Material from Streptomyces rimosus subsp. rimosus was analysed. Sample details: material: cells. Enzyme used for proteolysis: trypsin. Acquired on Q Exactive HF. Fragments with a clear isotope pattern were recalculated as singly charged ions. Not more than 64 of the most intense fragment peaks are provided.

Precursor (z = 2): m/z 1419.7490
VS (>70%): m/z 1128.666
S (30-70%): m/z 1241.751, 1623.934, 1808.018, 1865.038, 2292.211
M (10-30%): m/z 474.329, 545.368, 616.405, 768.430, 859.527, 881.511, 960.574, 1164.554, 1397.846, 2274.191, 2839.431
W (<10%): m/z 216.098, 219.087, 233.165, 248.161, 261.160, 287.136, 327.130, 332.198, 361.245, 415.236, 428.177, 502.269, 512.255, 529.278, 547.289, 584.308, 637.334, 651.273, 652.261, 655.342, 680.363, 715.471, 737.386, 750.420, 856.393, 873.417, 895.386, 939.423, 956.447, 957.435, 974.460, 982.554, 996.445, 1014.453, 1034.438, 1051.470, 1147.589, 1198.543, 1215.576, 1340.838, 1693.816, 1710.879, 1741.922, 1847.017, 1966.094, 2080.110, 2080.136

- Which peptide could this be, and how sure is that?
  FIATNPDNTGPSPEGVLPATGSVAALITK (prob. 0.99)

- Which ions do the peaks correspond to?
  216.098,internal TN
233.165,a2
248.161,y2
261.160,b2
287.136,internal ATN
327.130,internal NPD
332.198,b3
361.245,y3
415.236,b4-H2O
428.177,internal TNPD
474.329,y4
529.278,b5-H2O
545.368,y5
547.289,b5
616.405,y6
715.471,y7
856.393,b8-NH3
859.527,y9
873.417,b8
956.447,b9-H2O
957.435,b9-NH3
960.574,y10
974.460,b9
1014.453,b10-NH3
1128.666,y12
1198.543,b12-NH3
1215.576,b12
1241.751,y13
1397.846,y15
1623.934,y17
1693.816,b17-NH3
1808.018,y19
1847.017,y20-H2O
1865.038,y20
1966.094,y21
2080.136,y22
2274.191,y24-H2O
2292.211,y24

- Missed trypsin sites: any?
  Count: 0.